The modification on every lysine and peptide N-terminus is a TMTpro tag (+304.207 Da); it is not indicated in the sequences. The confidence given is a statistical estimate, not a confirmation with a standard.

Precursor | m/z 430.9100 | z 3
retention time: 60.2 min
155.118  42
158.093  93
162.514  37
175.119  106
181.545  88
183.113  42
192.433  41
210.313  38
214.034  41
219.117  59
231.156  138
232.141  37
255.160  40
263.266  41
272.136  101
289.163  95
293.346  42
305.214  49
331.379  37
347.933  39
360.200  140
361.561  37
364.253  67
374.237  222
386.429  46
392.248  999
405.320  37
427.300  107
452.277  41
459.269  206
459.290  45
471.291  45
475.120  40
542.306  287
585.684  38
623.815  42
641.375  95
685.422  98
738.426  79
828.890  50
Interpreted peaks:
m/z 392.248: b1
m/z 542.306: y6-64
m/z 459.269: y5
m/z 360.200: y4
m/z 175.119: y1
m/z 272.136: y3-17
m/z 685.422: b4
m/z 289.163: y3
m/z 641.375: y7-64
m/z 158.093: y1-17
m/z 738.426: y8-64
m/z 364.253: a1
m/z 305.214: cleaved tag
m/z 471.291: b2-18
m/z 232.141: y2
Rank 1: SPPVM[Oxidation]VAGGR [99%]
PTMs: oxidation on M5
Theoretical neutral mass: 1289.7086 Da
Error: -0.4 ppm
Bonds covered: 7 of 9
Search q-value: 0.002
Precursor neutral mass: 1289.708 Da
Residues the ladder does not order: P2-V4

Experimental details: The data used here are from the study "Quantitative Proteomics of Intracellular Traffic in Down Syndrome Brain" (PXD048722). Organism(s): Mus musculus. Experimental condition: strain: Ts65Dn x B6C3F1 offspring; material: cerebral cortex synaptic fraction; extract: Triton-insoluble synaptic fraction. The protein sample was treated with trypsin for digestion. Recorded on Orbitrap Fusion.